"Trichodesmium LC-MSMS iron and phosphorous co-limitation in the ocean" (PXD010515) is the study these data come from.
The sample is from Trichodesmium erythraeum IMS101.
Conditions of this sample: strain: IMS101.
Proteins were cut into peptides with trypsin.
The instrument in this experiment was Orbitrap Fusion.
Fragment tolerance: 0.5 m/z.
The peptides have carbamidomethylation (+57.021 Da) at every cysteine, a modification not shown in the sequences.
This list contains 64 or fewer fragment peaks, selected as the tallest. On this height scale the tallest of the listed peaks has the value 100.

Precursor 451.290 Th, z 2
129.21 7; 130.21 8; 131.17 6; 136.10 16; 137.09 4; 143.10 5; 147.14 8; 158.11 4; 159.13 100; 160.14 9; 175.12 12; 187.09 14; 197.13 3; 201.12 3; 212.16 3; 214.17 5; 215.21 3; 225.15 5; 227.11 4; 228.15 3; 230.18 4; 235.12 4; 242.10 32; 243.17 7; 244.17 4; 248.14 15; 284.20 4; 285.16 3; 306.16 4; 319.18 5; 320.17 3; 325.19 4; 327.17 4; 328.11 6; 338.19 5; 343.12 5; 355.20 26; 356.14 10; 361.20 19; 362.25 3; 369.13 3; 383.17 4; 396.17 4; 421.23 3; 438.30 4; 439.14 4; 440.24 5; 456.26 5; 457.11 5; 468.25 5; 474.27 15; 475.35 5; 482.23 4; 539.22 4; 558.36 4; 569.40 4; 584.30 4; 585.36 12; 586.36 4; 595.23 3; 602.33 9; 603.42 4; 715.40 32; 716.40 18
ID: SVLQILTK, 99%
Formula: C41H76N10O12; Matched intensity: 48%; Protein match: GDP-mannose 4,6-dehydratase (gmd, Q110G5); Location: 64-71
Ion assignments: 147.14 (y1), 159.13 (a2), 187.09 (b2), 248.14 (y2), 361.20 (y3), 362.25 (y3 isotope), 456.26 (y4-H2O), 474.27 (y4), 475.35 (y4 isotope), 584.30 (y5-H2O), 585.36 (y5-NH3), 586.36 (y5-NH3 isotope), 602.33 (y5), 603.42 (y5 isotope), 715.40 (y6), 716.40 (y6 isotope)